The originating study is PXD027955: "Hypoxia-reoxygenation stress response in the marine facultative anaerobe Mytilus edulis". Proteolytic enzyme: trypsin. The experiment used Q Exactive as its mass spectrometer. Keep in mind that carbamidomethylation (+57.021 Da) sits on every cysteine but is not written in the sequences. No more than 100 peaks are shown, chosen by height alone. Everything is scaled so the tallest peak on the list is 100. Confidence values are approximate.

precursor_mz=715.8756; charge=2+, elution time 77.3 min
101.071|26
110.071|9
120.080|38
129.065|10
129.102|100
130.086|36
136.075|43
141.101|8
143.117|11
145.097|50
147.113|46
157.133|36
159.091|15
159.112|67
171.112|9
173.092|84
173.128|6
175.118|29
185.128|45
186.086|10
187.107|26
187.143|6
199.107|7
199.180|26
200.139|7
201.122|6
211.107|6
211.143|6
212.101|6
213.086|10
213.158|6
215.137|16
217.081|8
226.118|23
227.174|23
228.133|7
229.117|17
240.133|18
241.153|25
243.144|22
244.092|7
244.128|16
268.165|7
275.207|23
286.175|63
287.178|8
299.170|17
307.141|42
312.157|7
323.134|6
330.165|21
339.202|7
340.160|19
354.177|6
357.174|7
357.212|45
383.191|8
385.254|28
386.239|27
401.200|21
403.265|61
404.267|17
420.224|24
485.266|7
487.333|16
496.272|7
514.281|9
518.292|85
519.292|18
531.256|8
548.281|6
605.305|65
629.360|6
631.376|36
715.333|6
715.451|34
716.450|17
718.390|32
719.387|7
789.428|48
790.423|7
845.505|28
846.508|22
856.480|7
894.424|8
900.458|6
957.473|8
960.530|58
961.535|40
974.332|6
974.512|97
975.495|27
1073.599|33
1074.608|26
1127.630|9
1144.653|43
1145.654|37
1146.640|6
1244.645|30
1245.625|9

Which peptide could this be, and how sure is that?
#1 SVGGGVGQALGQLCK | 99%

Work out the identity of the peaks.
m/z 129.102: y1-H2O
m/z 974.512: y9
m/z 159.112: a2
m/z 605.305: y5
m/z 789.428: y7
m/z 147.113: y1
m/z 307.141: y2
m/z 130.086: y1-NH3
m/z 718.390: y6
m/z 1244.645: y13
m/z 101.071: Imm-Q
m/z 187.107: b2
m/z 420.224: y3
m/z 226.118: b3-H2O
m/z 340.160: b5-H2O
m/z 299.170: int. LGQ
m/z 244.128: b3
m/z 531.256: y4-NH3
m/z 957.473: y9-NH3
m/z 719.387: y6 13C
m/z 900.458: y8-NH3
m/z 548.281: y4

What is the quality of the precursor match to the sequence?
The error is +1.3 ppm, given a calculated m/z of 715.8747.

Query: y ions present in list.
y1, y2, y3, y4, y5, y6, y7, y9 and y13.